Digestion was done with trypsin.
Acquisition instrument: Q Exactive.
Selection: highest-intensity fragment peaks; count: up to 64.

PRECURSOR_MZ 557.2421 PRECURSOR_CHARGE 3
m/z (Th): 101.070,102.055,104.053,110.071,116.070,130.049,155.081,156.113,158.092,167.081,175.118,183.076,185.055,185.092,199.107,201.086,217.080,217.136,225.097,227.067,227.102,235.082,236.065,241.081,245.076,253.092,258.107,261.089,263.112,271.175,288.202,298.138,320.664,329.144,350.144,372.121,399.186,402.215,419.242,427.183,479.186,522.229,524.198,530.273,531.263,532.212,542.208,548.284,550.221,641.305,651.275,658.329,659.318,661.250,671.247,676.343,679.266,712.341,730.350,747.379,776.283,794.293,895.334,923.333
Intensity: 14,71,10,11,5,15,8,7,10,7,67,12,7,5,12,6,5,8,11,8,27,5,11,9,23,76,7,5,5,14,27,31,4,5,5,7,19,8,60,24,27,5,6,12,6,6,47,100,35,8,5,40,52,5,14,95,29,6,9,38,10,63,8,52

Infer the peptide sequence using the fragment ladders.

Precursor neutral mass is 1668.704 Da (m/z 557.2421, charge state 3+).

Starting from water plus a proton (19.018), the y series reads from the C-terminus:
y1 175.118: +156.100 = R
y2 288.202: +113.084 = L/I
y3 419.242: +131.040 = M
y4 548.284: +129.042 = E
y5 676.343: +128.059 = Q
y6 747.379: +71.036 = A
Beyond the last y ion, up to the whole peptide (MH+): 922.33 = an unread stretch

Starting from a proton (1.007), the b series reads from the N-terminus:
b2 253.092: +252.085 = tentatively D + H, order unknown
b3 350.144: +97.052 = P
b4 479.186: +129.042 = E
b5 550.221: +71.035 = A
b6 679.266: +129.045 = E
b7 794.293: +115.027 = D
b8 923.333: +129.040 = E

Putting the steps together: <252.085>PEAEDEAQEMLR. This is not a full sequence. Read L as L or I.

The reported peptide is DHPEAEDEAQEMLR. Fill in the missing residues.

- DH: calculated 252.086, observed 252.085
Its calculated mass is 1668.705 Da, and the precursor gives 1668.704.

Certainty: high
Assignments:
101.070 immonium Q
102.055 immonium E
104.053 immonium M
110.071 immonium H
158.092 y1-NH3
175.118 y1
183.076 internal EA-H2O
199.107 internal PE-CO
201.086 internal EA
217.080 internal ED-CO
225.097 a2
227.067 internal ED-H2O
227.102 internal PE
235.082 b2-H2O
245.076 internal ED
253.092 b2
258.107 internal QE
261.089 internal EM
271.175 y2-NH3
288.202 y2
298.138 internal PEA
329.144 internal EAQ
350.144 b3
402.215 y3-NH3
419.242 y3
427.183 internal PEAE
479.186 b4
522.229 a5
530.273 y4-H2O
531.263 y4-NH3
532.212 b5-H2O
542.208 internal PEAED
548.284 y4
550.221 b5
651.275 a6
658.329 y5-H2O
659.318 y5-NH3
661.250 b6-H2O
671.247 internal PEAEDE
676.343 y5
679.266 b6
730.350 y6-NH3
747.379 y6
776.283 b7-H2O
794.293 b7
895.334 a8
923.333 b8